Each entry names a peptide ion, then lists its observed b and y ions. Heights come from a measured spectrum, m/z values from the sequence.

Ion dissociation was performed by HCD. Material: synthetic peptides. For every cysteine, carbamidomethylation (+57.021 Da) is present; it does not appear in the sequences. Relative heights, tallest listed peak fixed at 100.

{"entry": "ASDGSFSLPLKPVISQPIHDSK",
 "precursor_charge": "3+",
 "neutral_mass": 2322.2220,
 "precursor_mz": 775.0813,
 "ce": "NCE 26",
 "Mz": [147.113, 159.076, 234.145, 274.103, 331.125, 348.687, 349.172, 418.157, 456.233, 486.231, 512.775, 565.225, 599.315, 610.835, 650.351, 652.257, 674.883, 696.367, 706.893, 731.425, 765.341, 779.951, 814.438, 824.426, 836.493, 880.009, 911.458, 953.543, 975.478, 988.036, 997.060, 1024.542, 1025.570, 1045.549, 1083.084, 1103.573, 1123.611, 1126.600, 1220.663, 1299.694, 1348.758, 1412.778, 1558.895],
 "I": [2, 15, 13, 5, 6, 4, 5, 8, 6, 8, 5, 7, 1, 12, 1, 6, 11, 44, 1, 2, 12, 100, 2, 4, 26, 50, 20, 42, 2, 1, 17, 10, 26, 5, 27, 1, 2, 5, 30, 2, 1, 1, 2],
 "annotation": ["y1", "b2", "y2", "b3", "b4", "y6++", "y3", "b5", "y8++", "y4", "y9++", "b6", "y5", "y11++", "b13++", "b7", "y12++", "y6", "b14++", "y13++", "b8", "y14++", "b16++", "y7", "y15++", "y16++", "y8", "y17++", "b10", "b19++", "y18++", "y9", "y19++", "b20++", "y20++", "b11", "y10", "y21++", "y11", "b13", "y12", "b14", "y14"]}

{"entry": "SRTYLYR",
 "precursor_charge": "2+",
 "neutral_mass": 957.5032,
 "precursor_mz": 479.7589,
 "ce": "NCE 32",
 "Mz": [175.119, 244.140, 338.182, 451.266, 508.251, 614.330, 621.336, 715.377, 784.399],
 "I": [100, 6, 15, 19, 32, 30, 75, 71, 27],
 "annotation": ["y1", "b2", "y2", "y3", "b4", "y4", "b5", "y5", "b6"]}

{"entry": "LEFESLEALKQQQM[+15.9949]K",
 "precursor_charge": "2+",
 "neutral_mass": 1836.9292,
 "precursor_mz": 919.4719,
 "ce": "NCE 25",
 "Mz": [798.409, 806.419, 990.540, 1119.583],
 "I": [100, 67, 33, 33],
 "annotation": ["y13++", "y6", "y8", "y9"]}

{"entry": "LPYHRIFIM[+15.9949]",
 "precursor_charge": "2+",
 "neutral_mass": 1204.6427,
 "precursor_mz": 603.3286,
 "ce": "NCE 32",
 "Mz": [166.053, 211.144, 279.137, 334.187, 374.207, 390.729, 416.729, 426.206, 464.264, 498.260, 511.266, 520.806, 539.290, 546.787, 667.367, 695.391, 780.452, 832.450, 927.520, 995.513, 1040.604, 1092.566],
 "I": [59, 23, 23, 6, 3, 6, 19, 3, 51, 14, 2, 12, 2, 100, 16, 19, 7, 53, 34, 56, 12, 18],
 "annotation": ["y1", "b2", "y2", "b5++", "b3", "b6++", "y6++", "y3", "b7++", "y7++", "b4", "b8++", "y4", "y8++", "b5", "y5", "b6", "y6", "b7", "y7", "b8", "y8"]}

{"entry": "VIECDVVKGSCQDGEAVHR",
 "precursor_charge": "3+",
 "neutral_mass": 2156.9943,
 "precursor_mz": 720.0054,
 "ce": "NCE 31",
 "Mz": [175.119, 213.160, 312.178, 411.246, 482.283, 579.751, 668.347, 672.310, 721.844, 771.378, 774.345, 783.374, 828.892, 908.907, 911.433, 973.428, 1029.970, 1158.496, 1215.517, 1343.612],
 "I": [19, 25, 9, 4, 12, 4, 22, 28, 23, 14, 10, 14, 26, 51, 7, 100, 14, 9, 23, 10],
 "annotation": ["y1", "b2", "y2", "y3", "y4", "y10++", "y6", "y12++", "y13++", "y14++", "b14++", "y7", "y15++", "y16++", "y8", "y17++", "y18++", "y10", "y11", "y12"]}

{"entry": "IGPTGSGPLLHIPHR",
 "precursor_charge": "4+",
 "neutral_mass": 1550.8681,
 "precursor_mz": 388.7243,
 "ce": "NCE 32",
 "Mz": [171.113, 175.119, 205.119, 268.166, 312.178, 328.203, 330.190, 369.213, 386.732, 409.231, 426.235, 443.275, 491.801, 520.312, 522.315, 563.828, 592.338, 642.862, 659.374, 772.458, 885.542, 982.594],
 "I": [12, 25, 7, 6, 6, 4, 16, 1, 9, 100, 2, 7, 9, 6, 27, 3, 4, 3, 29, 10, 3, 1],
 "annotation": ["b2", "y1", "y3++", "b3", "y2", "y8+++", "y5++", "b4", "y6++", "y3", "b5", "y7++", "y8++", "y9++", "y4", "y10++", "y11++", "y12++", "y5", "y6", "y7", "y8"]}